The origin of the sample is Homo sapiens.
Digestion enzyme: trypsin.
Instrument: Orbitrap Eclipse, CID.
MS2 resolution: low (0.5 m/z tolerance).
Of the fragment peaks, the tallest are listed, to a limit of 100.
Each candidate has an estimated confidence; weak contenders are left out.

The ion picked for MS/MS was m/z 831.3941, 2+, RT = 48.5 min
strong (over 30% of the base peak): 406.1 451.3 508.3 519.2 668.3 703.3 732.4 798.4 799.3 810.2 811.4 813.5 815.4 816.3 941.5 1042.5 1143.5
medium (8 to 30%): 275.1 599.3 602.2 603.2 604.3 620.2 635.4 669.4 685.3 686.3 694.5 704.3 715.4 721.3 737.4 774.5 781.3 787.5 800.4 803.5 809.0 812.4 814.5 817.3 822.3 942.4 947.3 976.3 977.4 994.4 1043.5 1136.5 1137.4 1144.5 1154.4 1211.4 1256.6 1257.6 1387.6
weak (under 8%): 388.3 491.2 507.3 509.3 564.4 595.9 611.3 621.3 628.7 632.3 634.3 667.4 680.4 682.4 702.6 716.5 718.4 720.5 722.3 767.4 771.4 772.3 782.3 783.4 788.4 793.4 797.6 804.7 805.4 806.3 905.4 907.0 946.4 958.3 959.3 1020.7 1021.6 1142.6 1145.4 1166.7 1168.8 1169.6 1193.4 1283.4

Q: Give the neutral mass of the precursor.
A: First m/z − 1.00728, then × 2: 1660.774 Da.

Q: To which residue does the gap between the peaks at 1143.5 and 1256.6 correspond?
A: The distance between the peaks is 113.1, which fits the residue mass of leucine or isoleucine (L/I), 113.1.

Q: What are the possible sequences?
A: NC[Carbamidomethyl]MLTTIC[Carbamidomethyl]C[Carbamidomethyl]GK[TMTpro] [secure, 99%]

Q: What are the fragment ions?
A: 811.4 -> y4-17 | 1143.5 -> y7 | 1042.5 -> y6 | 941.5 -> y5 | 668.3 -> y3 | 508.3 -> y2 | 519.2 -> b4 | 451.3 -> y1 | 406.1 -> b3 | 703.3 -> b6-18 | 1256.6 -> y8 | 620.2 -> b5 | 1144.5 -> y7+i | 1043.5 -> y6+i | 602.2 -> b5-18 | 942.4 -> y5+i | 694.5 -> y9^2 | 721.3 -> b6 | 669.4 -> y3+i | 812.4 -> y4-17+i | 976.3 -> b8-18 | 994.4 -> b8 | 1154.4 -> b9 | 1387.6 -> y9 | 822.3 -> precursor-18^2 | 1136.5 -> b9-18 | 1211.4 -> b10 | 1257.6 -> y8+i | 774.5 -> y10^2 | 275.1 -> b2 | 509.3 -> y2+i | 722.3 -> b6+i | 1193.4 -> b10-18 | 621.3 -> b5+i | 491.2 -> a4

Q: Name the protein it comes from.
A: Rhodopsin (RHO, P08100), residues 315 to 325.

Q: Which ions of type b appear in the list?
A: b2, b3, b4, b5, b6, b8, b9 and b10.